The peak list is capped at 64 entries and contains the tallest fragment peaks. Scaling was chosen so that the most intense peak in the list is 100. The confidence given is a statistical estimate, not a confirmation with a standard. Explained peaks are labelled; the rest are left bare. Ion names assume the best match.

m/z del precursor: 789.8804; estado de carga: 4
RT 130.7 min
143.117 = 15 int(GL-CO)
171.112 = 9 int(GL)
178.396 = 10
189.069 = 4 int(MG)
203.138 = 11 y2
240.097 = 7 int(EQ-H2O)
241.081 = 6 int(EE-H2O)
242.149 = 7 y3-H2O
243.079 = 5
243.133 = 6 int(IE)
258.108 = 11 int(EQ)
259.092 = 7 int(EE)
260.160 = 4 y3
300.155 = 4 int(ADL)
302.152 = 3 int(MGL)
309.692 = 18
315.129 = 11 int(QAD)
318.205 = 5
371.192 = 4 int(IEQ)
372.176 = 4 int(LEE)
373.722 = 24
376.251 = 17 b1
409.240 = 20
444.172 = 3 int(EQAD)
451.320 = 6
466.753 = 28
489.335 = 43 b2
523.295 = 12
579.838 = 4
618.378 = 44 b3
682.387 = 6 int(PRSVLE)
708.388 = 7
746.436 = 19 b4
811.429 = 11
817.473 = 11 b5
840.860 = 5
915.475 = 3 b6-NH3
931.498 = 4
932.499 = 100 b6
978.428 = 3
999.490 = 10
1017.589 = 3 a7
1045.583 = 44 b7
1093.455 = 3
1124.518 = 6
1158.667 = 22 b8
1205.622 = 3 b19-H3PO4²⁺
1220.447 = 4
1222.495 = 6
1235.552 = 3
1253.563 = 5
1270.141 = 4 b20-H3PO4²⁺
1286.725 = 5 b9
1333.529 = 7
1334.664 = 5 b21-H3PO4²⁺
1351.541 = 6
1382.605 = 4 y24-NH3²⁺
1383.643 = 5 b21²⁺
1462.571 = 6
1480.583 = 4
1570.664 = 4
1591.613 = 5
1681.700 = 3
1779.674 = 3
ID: [+304.2071]-AIEQADLLQEEDES[+79.9663]PRSVLEEMGLA
Match probability: 75%
Other possibilities: [+304.2071]-AIEQADLLQEEDESPRS[+79.9663]VLEEMGLA, probability 20%
Observed mass: 3155.492 Da

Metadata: Sample from Homo sapiens. Conditions of this sample: extract: phosphopeptide enrichment (Fe-NTA). The proteins underwent trypsin digestion. Spectra were acquired by HCD fragmentation; the instrument was Orbitrap Fusion Lumos.